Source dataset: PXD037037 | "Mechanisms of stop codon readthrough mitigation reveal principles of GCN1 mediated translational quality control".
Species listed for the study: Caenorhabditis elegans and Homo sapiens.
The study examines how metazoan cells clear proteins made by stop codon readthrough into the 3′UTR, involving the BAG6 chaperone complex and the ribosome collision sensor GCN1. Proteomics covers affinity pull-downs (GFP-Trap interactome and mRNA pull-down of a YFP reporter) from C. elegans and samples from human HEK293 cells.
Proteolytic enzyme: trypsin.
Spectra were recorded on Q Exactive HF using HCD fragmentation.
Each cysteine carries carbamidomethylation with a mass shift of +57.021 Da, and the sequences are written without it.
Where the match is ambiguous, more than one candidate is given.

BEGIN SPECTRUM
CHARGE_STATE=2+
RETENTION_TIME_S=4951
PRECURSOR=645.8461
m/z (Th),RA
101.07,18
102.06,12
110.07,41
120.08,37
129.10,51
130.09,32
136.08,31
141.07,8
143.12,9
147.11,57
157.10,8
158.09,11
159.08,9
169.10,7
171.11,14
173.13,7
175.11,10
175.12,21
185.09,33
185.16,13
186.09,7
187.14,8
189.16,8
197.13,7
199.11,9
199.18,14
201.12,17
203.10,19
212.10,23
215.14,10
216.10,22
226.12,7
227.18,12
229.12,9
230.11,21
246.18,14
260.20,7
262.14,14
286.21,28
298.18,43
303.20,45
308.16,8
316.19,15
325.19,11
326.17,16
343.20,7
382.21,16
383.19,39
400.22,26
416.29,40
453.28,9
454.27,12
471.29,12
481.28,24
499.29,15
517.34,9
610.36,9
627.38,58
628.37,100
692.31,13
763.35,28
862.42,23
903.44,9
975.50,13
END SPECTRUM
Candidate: TTLLVASEDVDK (very high, 99%)
Formula: C55H95N13O22 | Precursor error: +4.8 ppm | Explained intensity: 29% | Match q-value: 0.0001 | Organism: Caenorhabditis elegans | Observed mass: 1289.678 Da | Order taken from the database: S7-V10
Identified fragments:
102.06	immonium E
129.10	y1-H2O
130.09	y1-NH3
147.11	y1
175.11	a2
185.09	b2-H2O
203.10	b2
262.14	y2
298.18	b3-H2O
316.19	b3
343.20	y3-H2O
692.31	y6
763.35	y7
862.42	y8
975.50	y9